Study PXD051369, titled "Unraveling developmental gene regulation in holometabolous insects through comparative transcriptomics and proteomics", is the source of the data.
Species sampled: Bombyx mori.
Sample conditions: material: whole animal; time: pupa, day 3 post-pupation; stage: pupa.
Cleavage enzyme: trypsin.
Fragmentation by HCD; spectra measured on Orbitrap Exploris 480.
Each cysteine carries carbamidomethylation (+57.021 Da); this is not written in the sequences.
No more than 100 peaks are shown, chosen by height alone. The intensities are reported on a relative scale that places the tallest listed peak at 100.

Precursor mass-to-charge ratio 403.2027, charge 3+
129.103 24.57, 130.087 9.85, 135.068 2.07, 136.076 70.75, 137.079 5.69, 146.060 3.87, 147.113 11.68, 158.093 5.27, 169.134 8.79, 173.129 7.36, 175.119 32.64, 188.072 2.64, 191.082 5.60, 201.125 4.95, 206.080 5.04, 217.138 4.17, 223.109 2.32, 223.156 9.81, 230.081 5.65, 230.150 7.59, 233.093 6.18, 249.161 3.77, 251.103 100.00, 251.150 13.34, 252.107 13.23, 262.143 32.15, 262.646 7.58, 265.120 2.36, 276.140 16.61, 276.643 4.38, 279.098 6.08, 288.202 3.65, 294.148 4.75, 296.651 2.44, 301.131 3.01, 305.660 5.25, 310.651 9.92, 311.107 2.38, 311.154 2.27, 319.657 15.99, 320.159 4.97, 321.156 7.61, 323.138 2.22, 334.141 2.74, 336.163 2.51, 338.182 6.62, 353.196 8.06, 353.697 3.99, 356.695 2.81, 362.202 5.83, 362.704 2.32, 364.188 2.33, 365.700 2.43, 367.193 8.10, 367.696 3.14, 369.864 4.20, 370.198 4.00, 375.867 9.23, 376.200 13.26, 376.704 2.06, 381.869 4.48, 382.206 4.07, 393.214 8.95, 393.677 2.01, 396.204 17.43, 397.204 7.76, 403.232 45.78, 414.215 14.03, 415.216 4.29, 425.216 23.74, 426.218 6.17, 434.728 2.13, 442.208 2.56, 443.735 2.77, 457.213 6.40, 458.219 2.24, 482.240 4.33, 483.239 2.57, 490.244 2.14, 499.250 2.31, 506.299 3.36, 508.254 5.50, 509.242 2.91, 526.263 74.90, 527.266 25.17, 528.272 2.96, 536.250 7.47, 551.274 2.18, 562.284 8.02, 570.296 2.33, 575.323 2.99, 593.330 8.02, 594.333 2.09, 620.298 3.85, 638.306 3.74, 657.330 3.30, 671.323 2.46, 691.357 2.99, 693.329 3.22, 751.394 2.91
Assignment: HLYHSLYM(ox)K
How sure: 99%
Competing matches: none
Monoisotopic mass: 1206.5856 Da
Precursor error: +0.6 ppm
Intensity explained: 38%
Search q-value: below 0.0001
Observed mass: 1206.586 Da
Residues the ladder does not order: H1-L2
Marked peaks:
* 129.103 = y1-H2O+
* 130.087 = y1-NH3+
* 136.076 = Y immonium
* 137.079 = Y immonium iso1
* 147.113 = y1+
* 223.156 = a2+
* 230.150 = y2-CH4SO+
* 251.150 = b2+
* 276.140 = b4++
* 276.643 = b4++ iso1
* 294.148 = y2+
* 310.651 = b5-H2O++
* 311.154 = b5-H2O++ iso1
* 319.657 = b5++
* 320.159 = b5++ iso1
* 338.182 = internal HSL
* 364.188 = internal SLY
* 367.193 = b6-H2O++
* 367.696 = b6-H2O++ iso1
* 376.200 = b6++
* 376.704 = b6++ iso1
* 381.869 = prec-CH4SO+++
* 382.206 = prec-CH4SO+++ iso1
* 393.214 = y3-CH4SO+
* 396.204 = b3-H2O+
* 397.204 = b3-H2O+ iso1
* 414.215 = b3+
* 415.216 = b3+ iso1
* 457.213 = y3+
* 458.219 = y3+ iso1
* 506.299 = y4-CH4SO+
* 551.274 = b4+
* 570.296 = y4+
* 593.330 = y5-CH4SO+
* 594.333 = y5-CH4SO+ iso1
* 620.298 = b5-H2O+
* 638.306 = b5+
* 657.330 = y5+
* 751.394 = b6+